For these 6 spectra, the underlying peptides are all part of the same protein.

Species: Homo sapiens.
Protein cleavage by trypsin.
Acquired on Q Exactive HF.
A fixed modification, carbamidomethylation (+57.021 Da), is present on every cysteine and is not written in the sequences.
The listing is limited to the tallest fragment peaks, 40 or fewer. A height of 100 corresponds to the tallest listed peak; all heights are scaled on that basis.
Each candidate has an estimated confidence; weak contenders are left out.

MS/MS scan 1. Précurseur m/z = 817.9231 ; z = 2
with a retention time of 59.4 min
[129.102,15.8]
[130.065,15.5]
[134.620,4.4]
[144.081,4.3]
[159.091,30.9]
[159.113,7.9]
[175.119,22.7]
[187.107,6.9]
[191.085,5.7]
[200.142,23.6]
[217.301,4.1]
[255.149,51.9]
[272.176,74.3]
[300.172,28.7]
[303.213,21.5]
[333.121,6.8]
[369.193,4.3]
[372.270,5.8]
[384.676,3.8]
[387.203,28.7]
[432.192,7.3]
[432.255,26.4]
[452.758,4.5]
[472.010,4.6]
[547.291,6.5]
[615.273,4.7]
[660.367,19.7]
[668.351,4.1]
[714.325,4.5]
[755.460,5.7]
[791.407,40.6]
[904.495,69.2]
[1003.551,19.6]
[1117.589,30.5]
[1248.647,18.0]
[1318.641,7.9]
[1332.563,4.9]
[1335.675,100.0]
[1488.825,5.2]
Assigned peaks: 175.119: y1, 303.213: y2, 432.255: y3, 547.291: y4, 660.367: y5, 791.407: y6, 904.495: y7, 452.758: y7^2, 1003.551: y8, 1117.589: y9, 1248.647: y10, 1335.675: y11, 668.351: y11^2, 300.172: b2, 387.203: b3, 1318.641: y11-NH3, 369.193: b3-H2O, 714.325: b6-NH3, 272.176: a2, 333.121: int. SMN, 432.192: int. SMNV, 159.091: Imm-W
Likeliest peptide: WLSMNVLMLDEKR
Probability correct: 0.99

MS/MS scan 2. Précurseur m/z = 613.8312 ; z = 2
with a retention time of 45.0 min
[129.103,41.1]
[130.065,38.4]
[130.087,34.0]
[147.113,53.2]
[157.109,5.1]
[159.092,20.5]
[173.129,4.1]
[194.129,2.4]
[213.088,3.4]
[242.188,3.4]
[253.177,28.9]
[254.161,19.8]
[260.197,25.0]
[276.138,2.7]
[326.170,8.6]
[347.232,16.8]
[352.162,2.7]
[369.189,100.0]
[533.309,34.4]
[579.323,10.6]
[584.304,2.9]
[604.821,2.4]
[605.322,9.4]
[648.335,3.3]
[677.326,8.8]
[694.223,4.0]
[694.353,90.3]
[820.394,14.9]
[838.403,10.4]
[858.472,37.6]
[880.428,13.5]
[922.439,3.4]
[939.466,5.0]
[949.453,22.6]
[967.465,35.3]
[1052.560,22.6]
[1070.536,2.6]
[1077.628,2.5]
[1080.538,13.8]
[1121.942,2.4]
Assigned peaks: 147.113: y1, 260.197: y2, 347.232: y3, 533.309: y4, 648.335: y5, 858.472: y7, 254.161: b2, 369.189: b3, 579.323: b5, 694.353: b6, 880.428: b7, 967.465: b8, 1080.538: b9, 129.103: y1-H2O, 130.087: y1-NH3, 242.188: y2-H2O, 352.162: b3-NH3, 677.326: b6-NH3, 949.453: b8-H2O, 939.466: a8, 604.821: prec-H2O^2, 605.322: prec-NH3^2, 213.088: int. PD, 326.170: int. DPI, 159.092: Imm-W
Likeliest peptide: RPDPIDWSLK
Probability correct: 0.99

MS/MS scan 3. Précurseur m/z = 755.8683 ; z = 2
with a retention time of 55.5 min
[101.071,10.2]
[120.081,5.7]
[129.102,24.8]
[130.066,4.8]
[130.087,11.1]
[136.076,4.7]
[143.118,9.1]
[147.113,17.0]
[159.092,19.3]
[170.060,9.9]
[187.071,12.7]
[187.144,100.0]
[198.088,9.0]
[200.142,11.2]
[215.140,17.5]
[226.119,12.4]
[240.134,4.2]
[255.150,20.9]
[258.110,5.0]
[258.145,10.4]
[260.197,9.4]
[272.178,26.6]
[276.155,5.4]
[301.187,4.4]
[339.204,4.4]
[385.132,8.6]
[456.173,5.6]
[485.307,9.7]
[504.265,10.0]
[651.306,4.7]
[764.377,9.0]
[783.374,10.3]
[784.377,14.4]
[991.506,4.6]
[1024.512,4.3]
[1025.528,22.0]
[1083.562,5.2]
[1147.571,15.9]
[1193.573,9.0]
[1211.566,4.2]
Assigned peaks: 147.113: y1, 276.155: y2, 504.265: y4, 651.306: y5, 764.377: y6, 1211.566: y10, 129.102: y1-H2O, 130.087: y1-NH3, 258.145: y2-H2O, 1147.571: y10-CH4SO, 272.178: a2, 159.092: Imm-W
Likeliest peptide: WLSM[+15.9949]NVLM[+15.9949]LDEK
Probability correct: 0.99

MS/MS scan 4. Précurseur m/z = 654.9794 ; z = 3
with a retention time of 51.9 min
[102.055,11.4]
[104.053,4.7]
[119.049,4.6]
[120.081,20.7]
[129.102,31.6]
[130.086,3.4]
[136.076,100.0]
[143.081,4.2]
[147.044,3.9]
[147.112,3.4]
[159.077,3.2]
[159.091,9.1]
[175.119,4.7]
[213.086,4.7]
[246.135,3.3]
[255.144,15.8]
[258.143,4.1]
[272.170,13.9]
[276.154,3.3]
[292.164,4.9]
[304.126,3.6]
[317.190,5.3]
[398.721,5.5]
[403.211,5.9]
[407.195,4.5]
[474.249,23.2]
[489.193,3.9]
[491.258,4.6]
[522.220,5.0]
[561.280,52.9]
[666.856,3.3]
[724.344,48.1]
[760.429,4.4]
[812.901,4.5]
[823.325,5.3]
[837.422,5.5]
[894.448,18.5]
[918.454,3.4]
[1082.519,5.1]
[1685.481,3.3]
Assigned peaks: 175.119: y1, 272.170: y2, 403.211: y3, 474.249: y4, 561.280: y5, 724.344: y6, 837.422: y7, 894.448: y8, 1082.519: y10, 292.164: b2, 255.144: y2-NH3, 159.077: int. TG, 213.086: int. PD, 489.193: int. PDFE, 102.055: Imm-E, 104.053: Imm-M, 120.081: Imm-F, 136.076: Imm-Y
Likeliest peptide: YKTPDFESTGLYSAMPR
Probability correct: 0.99

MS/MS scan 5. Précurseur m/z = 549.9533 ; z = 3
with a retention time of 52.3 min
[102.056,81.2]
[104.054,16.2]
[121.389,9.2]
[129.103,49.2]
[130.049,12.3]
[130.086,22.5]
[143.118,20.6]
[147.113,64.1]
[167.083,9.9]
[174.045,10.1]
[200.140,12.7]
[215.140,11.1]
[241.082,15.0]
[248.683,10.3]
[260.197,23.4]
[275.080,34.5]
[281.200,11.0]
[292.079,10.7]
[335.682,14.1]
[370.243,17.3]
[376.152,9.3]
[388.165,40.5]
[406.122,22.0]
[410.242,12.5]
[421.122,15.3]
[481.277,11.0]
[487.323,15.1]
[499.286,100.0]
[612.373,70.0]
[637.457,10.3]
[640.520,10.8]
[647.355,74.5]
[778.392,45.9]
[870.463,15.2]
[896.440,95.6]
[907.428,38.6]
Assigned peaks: 147.113: y1, 260.197: y2, 487.323: y4, 647.355: y5, 778.392: y6, 907.428: y7, 200.140: b2, 370.243: b4, 499.286: b5, 612.373: b6, 870.463: b8, 129.103: y1-H2O, 130.086: y1-NH3, 281.200: b3-H2O, 481.277: b5-H2O, 275.080: int. CN, 292.079: int. MC, 388.165: int. CNI, 406.122: int. MCN, 421.122: int. EMC, 102.056: Imm-E, 104.054: Imm-M
Likeliest peptide: KAVAEIEEMCNILK
Probability correct: 0.99

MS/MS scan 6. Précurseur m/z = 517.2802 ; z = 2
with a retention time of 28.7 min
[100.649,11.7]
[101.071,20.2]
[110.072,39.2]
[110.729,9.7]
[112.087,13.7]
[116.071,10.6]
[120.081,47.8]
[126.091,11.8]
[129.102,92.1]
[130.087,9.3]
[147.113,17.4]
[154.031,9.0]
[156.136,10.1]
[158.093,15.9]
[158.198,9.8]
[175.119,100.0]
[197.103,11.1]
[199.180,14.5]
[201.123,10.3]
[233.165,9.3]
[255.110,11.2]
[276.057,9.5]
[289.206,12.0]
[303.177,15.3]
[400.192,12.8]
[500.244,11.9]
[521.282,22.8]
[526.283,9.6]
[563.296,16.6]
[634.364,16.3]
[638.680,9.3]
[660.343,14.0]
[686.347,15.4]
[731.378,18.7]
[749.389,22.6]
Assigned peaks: 175.119: y1, 303.177: y2, 521.282: y4, 634.364: y5, 749.389: y6, 400.192: b4, 660.343: b6, 731.378: b7, 158.093: y1-NH3, 101.071: a2, 112.087: Imm-R-NH3, 120.081: Imm-F
Likeliest peptide: AGRDIFAQR
Probability correct: 0.99

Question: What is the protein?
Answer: Glycine amidinotransferase, mitochondrial (GATM, P50440).

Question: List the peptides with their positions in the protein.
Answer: KAVAEIEEMCNILK (122-135), RPDPIDWSLK (143-152), YKTPDFESTGLYSAMPR (153-169), AGRDIFAQR (261-269), WLSMNVLMLDEK (357-368), WLSMNVLMLDEKR (357-369).

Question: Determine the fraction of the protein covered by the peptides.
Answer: 63 of the 423 residues, or 15%.